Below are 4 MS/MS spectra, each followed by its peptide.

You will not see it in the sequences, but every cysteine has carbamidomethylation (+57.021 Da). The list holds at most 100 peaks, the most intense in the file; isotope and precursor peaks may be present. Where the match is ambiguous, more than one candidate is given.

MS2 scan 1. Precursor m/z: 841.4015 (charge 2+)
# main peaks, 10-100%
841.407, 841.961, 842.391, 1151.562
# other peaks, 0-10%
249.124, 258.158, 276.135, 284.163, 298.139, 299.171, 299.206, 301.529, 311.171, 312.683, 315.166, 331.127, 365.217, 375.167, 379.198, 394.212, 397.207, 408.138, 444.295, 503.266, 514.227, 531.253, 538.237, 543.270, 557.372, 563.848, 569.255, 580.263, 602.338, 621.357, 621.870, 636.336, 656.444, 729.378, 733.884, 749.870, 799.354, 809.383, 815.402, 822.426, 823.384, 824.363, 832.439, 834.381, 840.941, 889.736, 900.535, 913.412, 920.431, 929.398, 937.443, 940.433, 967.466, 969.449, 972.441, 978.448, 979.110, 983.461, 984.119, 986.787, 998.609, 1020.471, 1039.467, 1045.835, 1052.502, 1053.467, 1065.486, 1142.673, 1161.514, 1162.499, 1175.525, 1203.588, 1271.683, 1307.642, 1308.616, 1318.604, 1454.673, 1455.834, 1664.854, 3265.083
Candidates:
1. NLM[Oxidation]GVVDDWNALYR (prob. 90%)
Assigned peaks: y9 (1151.562), y11 (1307.642), internal-NAL (299.171), y7 (937.443), y7-NH3 (920.431), y12 (1454.673), y5 (636.336), b5 (531.253), b3 (375.167), b3-CH4SO (311.171), y6 (822.426), b5-NH3 (514.227), a5 (503.266)

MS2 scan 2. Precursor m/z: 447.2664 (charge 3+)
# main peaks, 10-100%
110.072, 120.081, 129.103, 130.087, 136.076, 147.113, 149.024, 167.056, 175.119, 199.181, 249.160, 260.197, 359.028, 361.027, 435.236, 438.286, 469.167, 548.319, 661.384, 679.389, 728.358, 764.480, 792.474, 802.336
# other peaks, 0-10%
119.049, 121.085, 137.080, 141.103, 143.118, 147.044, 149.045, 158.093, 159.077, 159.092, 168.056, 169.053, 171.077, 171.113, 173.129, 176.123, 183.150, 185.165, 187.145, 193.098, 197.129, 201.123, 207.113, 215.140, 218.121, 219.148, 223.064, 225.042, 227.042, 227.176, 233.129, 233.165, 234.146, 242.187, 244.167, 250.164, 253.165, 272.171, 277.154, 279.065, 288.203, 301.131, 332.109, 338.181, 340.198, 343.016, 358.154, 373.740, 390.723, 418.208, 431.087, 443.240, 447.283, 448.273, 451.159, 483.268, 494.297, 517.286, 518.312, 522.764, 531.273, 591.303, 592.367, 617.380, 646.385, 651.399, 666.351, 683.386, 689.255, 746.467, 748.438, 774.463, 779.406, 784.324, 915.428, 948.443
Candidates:
1. IRPAPGSIIPYR (prob. 99%)
Assigned peaks: immonium Y (136.076), y3 (435.236), b7 (679.389), a8 (764.480), y1 (175.119), y4 (548.319), b8 (792.474), b7-H2O (661.384), b4 (438.286), immonium Y iso1 (137.080), y3-NH3 (418.208), b5-NH3 (518.312), a7 (651.399), y3++ (218.121), y2 (338.181), b2-NH3 (253.165), y1-NH3 (158.093), b7++ (340.198), b8-H2O (774.463), y6 (748.438), y1 iso1 (176.123)

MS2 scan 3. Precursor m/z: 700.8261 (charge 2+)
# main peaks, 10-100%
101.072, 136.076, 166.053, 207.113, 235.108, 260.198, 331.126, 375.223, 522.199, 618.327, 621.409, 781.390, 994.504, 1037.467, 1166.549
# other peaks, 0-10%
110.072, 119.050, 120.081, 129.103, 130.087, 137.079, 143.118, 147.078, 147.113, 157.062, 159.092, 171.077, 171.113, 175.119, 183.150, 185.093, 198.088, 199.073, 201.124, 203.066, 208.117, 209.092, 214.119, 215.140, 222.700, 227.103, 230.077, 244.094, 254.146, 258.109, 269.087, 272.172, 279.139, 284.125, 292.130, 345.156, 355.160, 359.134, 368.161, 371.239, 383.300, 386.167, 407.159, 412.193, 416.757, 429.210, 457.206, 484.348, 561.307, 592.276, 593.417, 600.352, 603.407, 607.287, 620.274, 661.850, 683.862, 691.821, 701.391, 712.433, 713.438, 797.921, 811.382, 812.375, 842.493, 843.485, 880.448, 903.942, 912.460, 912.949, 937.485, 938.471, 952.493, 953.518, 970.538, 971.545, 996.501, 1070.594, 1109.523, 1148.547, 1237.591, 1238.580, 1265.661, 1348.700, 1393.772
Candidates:
1. YAGDGGVYGWDLK (prob. 99%)
Assigned peaks: immonium Y (136.076), a2 (207.113), y11 (1166.549), y6 (781.390), b2 (235.108), y5 (618.327), y9 (994.504), y2 (260.198), internal-YGWD (522.199), y3 (375.223), y12 (1237.591), y1-H2O (129.103), y1 (147.113), y4 (561.307), internal-GWD (359.134), y10 (1109.523), y8 (937.485), y7 (880.448), b3 (292.130), immonium Y iso1 (137.079), a7 (592.276), internal-GDG (230.077), a2 iso1 (208.117), immonium W (159.092), internal-AGD (244.094), b4 (407.159), y1-NH3 (130.087), internal-GGV (214.119), parent-H2O++ (691.821), y11-H2O (1148.547), b7 (620.274)

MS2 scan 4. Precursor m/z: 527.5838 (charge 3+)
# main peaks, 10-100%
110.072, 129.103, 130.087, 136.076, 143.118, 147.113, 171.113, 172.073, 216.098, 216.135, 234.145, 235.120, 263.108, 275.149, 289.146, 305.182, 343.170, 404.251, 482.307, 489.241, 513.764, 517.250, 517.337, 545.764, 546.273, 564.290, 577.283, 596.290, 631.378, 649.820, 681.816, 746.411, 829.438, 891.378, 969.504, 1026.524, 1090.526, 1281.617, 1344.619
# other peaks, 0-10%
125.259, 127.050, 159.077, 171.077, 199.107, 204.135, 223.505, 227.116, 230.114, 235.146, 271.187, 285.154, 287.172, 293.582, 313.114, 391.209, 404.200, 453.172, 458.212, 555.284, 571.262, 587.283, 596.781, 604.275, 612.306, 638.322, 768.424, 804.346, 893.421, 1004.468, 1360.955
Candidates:
1. ARDPHLSAEDAENR (prob. 90%)
Assigned peaks: b3 (343.170), y8 (891.378), immonium H (110.072), b5 (577.283), y4 (489.241), b5++ (289.146), y9 (1004.468), y7 (804.346), y5 (604.275), y10++ (571.262)

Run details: The biological material was derived from Sordaria macrospora. Mycelium grown 3 d in liquid BMM; anti-TagRFP-T immunoprecipitation on Protein G Dynabeads; SDS-PAGE, lanes cut into 4 pieces, tryptic in-gel digestion, C18 StageTips; nanoLC C18 94 min gradient, Q Exactive HF, top10 HCD DDA; MaxQuant LFQ. Digested with trypsin. Instrument = Q Exactive HF. Peaks come from MaxQuant's processed lists, in which most multiply charged fragments are given as 1+.